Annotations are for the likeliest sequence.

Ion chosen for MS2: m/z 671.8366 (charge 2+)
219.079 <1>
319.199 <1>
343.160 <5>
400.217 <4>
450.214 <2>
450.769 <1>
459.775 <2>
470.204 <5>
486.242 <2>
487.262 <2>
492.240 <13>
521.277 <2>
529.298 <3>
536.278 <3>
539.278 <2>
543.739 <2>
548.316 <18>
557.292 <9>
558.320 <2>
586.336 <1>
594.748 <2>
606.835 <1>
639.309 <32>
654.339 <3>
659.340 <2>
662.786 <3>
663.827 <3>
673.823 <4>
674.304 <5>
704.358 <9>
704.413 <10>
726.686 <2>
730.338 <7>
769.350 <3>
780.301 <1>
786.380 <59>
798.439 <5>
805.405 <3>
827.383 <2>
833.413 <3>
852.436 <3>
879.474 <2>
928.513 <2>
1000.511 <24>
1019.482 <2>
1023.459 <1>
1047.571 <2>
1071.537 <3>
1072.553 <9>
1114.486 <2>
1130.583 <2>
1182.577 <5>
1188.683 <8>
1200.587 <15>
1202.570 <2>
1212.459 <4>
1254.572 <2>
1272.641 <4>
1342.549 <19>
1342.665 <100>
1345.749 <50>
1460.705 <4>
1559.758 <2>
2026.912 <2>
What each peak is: 492.24 y4; 639.31 y5 +F; 786.38 y6 +F; 1000.51 y7 +K[hydroxyisobutyryl]; 1071.54 y8 +A; 536.28 y8^2+; 1200.59 y9 +E; 343.16 b4; 557.29 b5 +K[hydroxyisobutyryl]; 704.36 b6 +F; 769.35 y6-17; 1182.58 y9-18; 539.28 b5-18; 833.41 b7-18; 529.30 a5; 1342.67 precursor
Top candidate: AAEAK[hydroxyisobutyryl]FFTESR
How sure: fairly high, 90%
Mods: hydroxyisobutyrylation on K5; Calculated mass: 1341.6565 Da; Error: +1.6 ppm; Matched intensity: 57%; Stretches of unproven order: T8-R11

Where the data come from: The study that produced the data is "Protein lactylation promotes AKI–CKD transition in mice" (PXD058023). Sampled organism(s): Mus musculus. Conditions of this sample: material: kidney. Proteins were cut into peptides with trypsin. Acquired on timsTOF Pro. Multiply charged fragments may be listed at their singly charged m/z, since the data were charge-deconvoluted.